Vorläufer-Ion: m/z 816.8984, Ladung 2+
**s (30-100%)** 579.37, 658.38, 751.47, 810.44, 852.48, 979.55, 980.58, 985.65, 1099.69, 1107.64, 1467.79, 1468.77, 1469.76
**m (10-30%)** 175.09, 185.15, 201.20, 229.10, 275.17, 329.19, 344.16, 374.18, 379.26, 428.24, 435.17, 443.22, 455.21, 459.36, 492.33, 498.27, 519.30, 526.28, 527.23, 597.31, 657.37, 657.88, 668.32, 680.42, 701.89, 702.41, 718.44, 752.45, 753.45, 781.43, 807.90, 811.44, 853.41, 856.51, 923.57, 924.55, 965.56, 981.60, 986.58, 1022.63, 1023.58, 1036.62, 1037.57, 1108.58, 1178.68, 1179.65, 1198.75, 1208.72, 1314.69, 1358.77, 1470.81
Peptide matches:
- TESHAAAIGGVTTMMR, 99%
PTMs: none; Calculated monoisotopic mass: 1631.7760 Da; Intensity explained: 26%; Source protein: Dihydropyrimidinase (Nmar_0214, A9A2Y2); Organism: Nitrosopumilus maritimus; Observed mass: 1631.782 Da; Order not fixed by the main ion series: T1-E2, G9-M15
Identified fragments: 175.09 (y_1), 455.21 (b_4), 498.27 (a_5), 526.28 (b_5), 579.37 (b_6-H2O), 597.31 (b_6), 658.38 (y_13++), 668.32 (b_7), 701.89 (y_14++), 781.43 (b_8), 807.90 (prec-H2O++), 852.48 (y_8), 853.41 (y_8 iso1), 965.56 (y_9), 1036.62 (y_10), 1037.57 (y_10 iso1), 1107.64 (y_11), 1108.58 (y_11 iso1), 1178.68 (y_12), 1179.65 (y_12 iso1)

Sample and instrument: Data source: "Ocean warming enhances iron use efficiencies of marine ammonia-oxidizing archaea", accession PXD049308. Material from Nitrosopumilus maritimus SCM1 was analysed. Conditions of this sample: strain: SCM1; material: whole cells; medium: trace metal clean medium with 1 mM ammonia. The peptides come from proteins digested with trypsin. The peptides were measured on Orbitrap Fusion. Fragment masses are of low resolution, good to about 0.5 m/z.